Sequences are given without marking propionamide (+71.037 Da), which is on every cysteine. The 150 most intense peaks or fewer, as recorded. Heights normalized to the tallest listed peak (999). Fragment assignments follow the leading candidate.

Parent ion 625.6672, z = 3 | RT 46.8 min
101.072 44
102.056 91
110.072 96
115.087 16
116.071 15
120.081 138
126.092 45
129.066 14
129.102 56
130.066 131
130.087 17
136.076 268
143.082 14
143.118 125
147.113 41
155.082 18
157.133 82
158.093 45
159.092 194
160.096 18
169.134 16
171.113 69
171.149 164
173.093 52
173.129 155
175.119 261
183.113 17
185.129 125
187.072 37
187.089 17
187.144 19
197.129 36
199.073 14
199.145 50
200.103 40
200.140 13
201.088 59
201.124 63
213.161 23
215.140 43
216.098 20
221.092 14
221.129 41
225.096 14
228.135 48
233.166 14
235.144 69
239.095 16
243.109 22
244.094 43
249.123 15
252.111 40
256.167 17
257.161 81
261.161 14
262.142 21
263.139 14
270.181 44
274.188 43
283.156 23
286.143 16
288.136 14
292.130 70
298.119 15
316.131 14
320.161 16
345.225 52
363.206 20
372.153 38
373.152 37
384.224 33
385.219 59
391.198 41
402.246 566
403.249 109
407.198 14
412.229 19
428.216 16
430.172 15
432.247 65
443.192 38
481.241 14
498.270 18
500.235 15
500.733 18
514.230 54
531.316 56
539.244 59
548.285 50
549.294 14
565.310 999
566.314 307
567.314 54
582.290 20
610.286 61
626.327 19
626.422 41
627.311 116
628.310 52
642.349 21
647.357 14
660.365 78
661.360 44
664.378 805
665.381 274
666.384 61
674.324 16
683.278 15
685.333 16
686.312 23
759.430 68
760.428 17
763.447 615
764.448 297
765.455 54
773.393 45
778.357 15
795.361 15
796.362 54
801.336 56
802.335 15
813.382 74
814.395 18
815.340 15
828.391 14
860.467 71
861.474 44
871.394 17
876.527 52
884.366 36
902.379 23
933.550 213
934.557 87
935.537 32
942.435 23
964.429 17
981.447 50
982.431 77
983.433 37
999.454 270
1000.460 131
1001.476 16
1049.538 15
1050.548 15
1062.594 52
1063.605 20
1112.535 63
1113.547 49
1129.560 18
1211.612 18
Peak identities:
* 565.310 = y5
* 664.378 = y6
* 763.447 = y7
* 402.246 = y4
* 566.314 = y5 13C
* 764.448 = y7 13C
* 665.381 = y6 13C
* 999.454 = b9
* 136.076 = imm(Y)
* 175.119 = y1
* 933.550 = y9
* 159.092 = imm(W)
* 171.149 = internal-VV-CO
* 1000.460 = b9 13C
* 185.129 = b2
* 143.118 = internal-GL-CO
* 627.311 = b6
* 403.249 = y4 13C
* 102.056 = imm(E)
* 934.557 = y9 13C
* 157.133 = a2
* 257.161 = y2-NH3
* 982.431 = b9-NH3
* 292.130 = internal-YGA
* 235.144 = internal-VY-CO
* 171.113 = internal-GL
* 1112.535 = b10
* 610.286 = b6-NH3
* 666.384 = y6 13C2
* 385.219 = y4-NH3
* 567.314 = y5 13C2
* 765.455 = y7 13C2
* 796.362 = b7-NH3
* 628.310 = b6 13C
* 876.527 = y8
* 1062.594 = y10
* 345.225 = y3
* 199.145 = internal-VV
* 981.447 = b9-H2O
* 548.285 = y5-NH3
* 1113.547 = b10 13C
* 228.135 = internal-GAV
* 158.093 = y1-NH3
* 101.072 = imm(Q)
* 270.181 = internal-GLV
* 244.094 = internal-NE
* 274.188 = y2
* 391.198 = internal-VYGA
* 200.103 = internal-AQ
* 443.192 = internal-AQNE
* 372.153 = internal-QNE
* 983.433 = b9-NH3 13C
* 187.072 = internal-EG
* 373.152 = internal-WEG
* 384.224 = b4
* 213.161 = internal-LV
* 942.435 = b8
* 283.156 = y5++
* 243.109 = internal-QN
* 216.098 = internal-NE-CO
* 1063.605 = y10 13C
* 160.096 = imm(W) 13C
* 1211.612 = b11
* 498.270 = b5
* 256.167 = b3
* 320.161 = internal-VYG
* 115.087 = internal-AA-CO
* 430.172 = internal-NEW
* 298.119 = internal-EW-H2O
* 143.082 = internal-AA
* 129.066 = internal-GA
* 316.131 = internal-EW
* 481.241 = b5-NH3
* 263.139 = internal-VY
* 221.092 = internal-YG
* 647.357 = y6-NH3
* 288.136 = internal-EW-CO
Call: LAAQNEWEGLVVYGAVR
P(correct): 0.50
Other candidates: LAAQNEWEGIVVYGAVR [0.50]
Leucine and isoleucine cannot be told apart here.
Observed mass: 1873.980 Da
Probably mixed in: AETFQAVADAVVDFHQK, charge 3, m/z 625.98; its peaks: y1 147.113, b2 201.088, y3 412.229, y5 674.324, y6 773.393, y10 1129.560

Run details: Proteins were cut into peptides with trypsin. The experiment used Q Exactive as its mass spectrometer.